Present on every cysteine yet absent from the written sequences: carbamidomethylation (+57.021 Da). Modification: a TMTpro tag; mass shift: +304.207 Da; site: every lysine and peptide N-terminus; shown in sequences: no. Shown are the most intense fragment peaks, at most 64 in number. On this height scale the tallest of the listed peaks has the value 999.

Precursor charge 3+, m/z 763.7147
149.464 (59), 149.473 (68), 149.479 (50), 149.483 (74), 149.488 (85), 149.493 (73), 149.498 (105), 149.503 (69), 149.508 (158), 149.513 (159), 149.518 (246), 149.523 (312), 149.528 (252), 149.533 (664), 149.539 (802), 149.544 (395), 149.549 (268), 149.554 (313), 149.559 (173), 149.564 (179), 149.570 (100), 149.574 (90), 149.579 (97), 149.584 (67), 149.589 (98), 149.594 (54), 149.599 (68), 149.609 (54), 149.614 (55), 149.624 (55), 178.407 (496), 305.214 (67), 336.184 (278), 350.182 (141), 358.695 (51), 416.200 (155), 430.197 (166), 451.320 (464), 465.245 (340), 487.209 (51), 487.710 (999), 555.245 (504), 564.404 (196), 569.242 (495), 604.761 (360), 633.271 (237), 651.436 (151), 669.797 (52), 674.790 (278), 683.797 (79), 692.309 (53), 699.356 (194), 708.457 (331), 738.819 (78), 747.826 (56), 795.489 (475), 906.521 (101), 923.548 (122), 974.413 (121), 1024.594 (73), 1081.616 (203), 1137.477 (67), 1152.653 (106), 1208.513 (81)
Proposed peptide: CPHCDYAGTQSGSLK
How sure: very strong, 99%
Mods: only the fixed ones
Molecular formula: C84[13C]14H155N23[15N]4O31S2
Error: +2.1 ppm
Share of listed intensity explained: 46%
Bond coverage: 13 of 14
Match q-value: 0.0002
Protein: Zinc finger protein 219 (ZNF219, Q9P2Y4)
Residues: 528-542
Organism: Homo sapiens
Order taken from the database: P2-H3
Explained peaks: 451.32 y1, 564.40 y2, 651.44 y3, 708.46 y4, 795.49 y5, 923.55 y6, 1024.59 y7, 1081.62 y8, 1152.65 y9, 465.25 b1, 699.36 b3, 350.18 b3++, 430.20 b4++, 974.41 b5, 487.71 b5++, 1137.48 b6, 569.24 b6++, 1208.51 b7, 604.76 b7++, 633.27 b8++, 683.80 b9++, 747.83 b10++, 906.52 y6-NH3, 674.79 b9-H2O++, 738.82 b10-H2O++, 305.21 tag ion

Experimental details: The origin of the sample is Homo sapiens. Peptides were generated by digestion with trypsin. Tandem mass spectra were obtained on Orbitrap Fusion Lumos by means of HCD fragmentation.